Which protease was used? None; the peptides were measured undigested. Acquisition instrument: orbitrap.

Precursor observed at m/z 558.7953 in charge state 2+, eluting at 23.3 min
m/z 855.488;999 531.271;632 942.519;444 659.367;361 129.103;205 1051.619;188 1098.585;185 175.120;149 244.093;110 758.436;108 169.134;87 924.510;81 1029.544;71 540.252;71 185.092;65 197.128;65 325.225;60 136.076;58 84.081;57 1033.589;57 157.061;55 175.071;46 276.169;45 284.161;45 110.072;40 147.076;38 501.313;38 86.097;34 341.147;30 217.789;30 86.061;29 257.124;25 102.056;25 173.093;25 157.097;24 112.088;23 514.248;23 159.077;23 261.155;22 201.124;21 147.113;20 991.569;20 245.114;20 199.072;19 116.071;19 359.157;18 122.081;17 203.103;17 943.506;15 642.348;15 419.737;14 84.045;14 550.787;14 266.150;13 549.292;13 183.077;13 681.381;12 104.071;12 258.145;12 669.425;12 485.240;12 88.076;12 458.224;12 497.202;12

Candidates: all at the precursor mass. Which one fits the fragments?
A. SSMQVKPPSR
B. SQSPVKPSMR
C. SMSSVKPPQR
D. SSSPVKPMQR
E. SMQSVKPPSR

The peptide is SSSPVKPMQR (D). The counts of b and y ions that match are 4 for A, 2 for B, 2 for C, 10 for D and 2 for E.

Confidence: 0.99
Annotation:
855.49 → y7
531.27 → y4
942.52 → y8
659.37 → y5
175.12 → y1
244.09 → b3-H2O
758.44 → y6
169.13 → int. PV-CO
924.51 → y8-H2O
1029.54 → y9
185.09 → int. SP
197.13 → int. PV
325.23 → int. PVK
84.08 → K-NH3 immonium
157.06 → b2-H2O
175.07 → b2
284.16 → int. SPV
147.08 → a2
341.15 → b4-H2O
157.10 → int. SP-CO
112.09 → R-NH3 immonium
514.25 → y4-NH3
359.16 → b4
419.74 → y7-NH3²⁺
84.05 → Q-NH3 immonium
266.15 → int. SPV-H2O
458.22 → b5